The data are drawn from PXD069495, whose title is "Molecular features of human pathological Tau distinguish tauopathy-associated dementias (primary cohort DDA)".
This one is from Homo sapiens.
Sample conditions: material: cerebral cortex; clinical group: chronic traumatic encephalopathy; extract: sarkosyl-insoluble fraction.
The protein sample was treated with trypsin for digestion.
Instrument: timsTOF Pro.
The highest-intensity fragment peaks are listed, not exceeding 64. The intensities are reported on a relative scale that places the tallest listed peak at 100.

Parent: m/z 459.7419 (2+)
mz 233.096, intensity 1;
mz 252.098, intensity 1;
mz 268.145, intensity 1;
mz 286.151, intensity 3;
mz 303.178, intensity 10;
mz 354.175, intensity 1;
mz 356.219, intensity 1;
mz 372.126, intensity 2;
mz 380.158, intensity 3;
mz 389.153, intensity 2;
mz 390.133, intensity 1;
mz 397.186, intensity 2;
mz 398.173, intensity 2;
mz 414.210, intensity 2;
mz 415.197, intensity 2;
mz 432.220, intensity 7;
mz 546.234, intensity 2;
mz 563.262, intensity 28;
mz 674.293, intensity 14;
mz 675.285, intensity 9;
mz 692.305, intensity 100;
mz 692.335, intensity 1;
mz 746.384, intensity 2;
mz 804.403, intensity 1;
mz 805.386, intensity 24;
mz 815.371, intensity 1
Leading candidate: LIEMEQR, 99%
Modifications: none
Molecular formula: C38H67N11O13S
Precursor mass error: +5.6 ppm
Explained intensity: 88%
Backbone bonds with an ion: 5 of 6
Taxon: Homo sapiens
Measured neutral mass: 917.469 Da
Peptide ends: one end was not made by the enzyme
Order not fixed by the main ion series: Q6-R7
Annotated peaks: 286.151 (y2-NH3); 303.178 (y2); 356.219 (b3); 372.126 (internal EME-H2O); 389.153 (internal MEQ); 390.133 (internal EME); 414.210 (y3-H2O); 415.197 (y3-NH3); 432.220 (y3); 546.234 (y4-NH3); 563.262 (y4); 674.293 (y5-H2O); 692.305 (y5); 805.386 (y6)